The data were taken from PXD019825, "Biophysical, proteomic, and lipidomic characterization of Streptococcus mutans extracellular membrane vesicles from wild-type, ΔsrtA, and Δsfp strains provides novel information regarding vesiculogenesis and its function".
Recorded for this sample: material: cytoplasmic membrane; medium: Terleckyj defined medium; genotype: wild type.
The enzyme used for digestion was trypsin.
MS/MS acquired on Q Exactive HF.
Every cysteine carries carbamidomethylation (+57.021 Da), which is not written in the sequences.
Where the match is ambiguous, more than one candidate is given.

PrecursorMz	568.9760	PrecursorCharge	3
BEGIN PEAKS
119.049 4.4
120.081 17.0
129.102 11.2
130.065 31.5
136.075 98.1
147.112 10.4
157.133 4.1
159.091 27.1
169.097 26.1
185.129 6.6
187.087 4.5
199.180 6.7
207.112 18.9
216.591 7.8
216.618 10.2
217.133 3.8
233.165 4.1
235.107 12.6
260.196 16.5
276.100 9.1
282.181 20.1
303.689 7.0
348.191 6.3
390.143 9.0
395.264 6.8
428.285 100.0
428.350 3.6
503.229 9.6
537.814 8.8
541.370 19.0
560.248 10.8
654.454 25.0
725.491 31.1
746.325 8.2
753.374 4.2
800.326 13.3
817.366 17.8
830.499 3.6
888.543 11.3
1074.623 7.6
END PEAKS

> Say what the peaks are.
y1	147.112
y2	260.196
y4	428.285
y5	541.370
y6	654.454
y7	725.491
b2	276.100
b3	390.143
b4	503.229
b5	560.248
b6	746.325
b7	817.366
y1-H2O	129.102
AL-CO internal	157.133
PA internal	169.097
AL internal	185.129
AY-CO internal	207.112
AY internal	235.107
IPA internal	282.181
YAL internal	348.191
ALIP internal	395.264
imm Y	136.075
imm W	159.091

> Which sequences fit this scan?
M[Oxidation]QNLGWAYALIPAIK
Conf.: 99%
Not ruled out: none close

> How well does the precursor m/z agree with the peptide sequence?
The calculated m/z comes out at 568.9762, for an error of -0.4 ppm.

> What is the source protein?
PTS mannose/fructose/sorbose transporter family subunit IID (IGS65_009085, A0AAX1K2R3), residues 31 to 45.

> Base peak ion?
Identity of m/z 428.285: y4 - the last 4 residues (PAIK), charge 1+.

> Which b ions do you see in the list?
b2, b3, b4, b5, b6 and b7.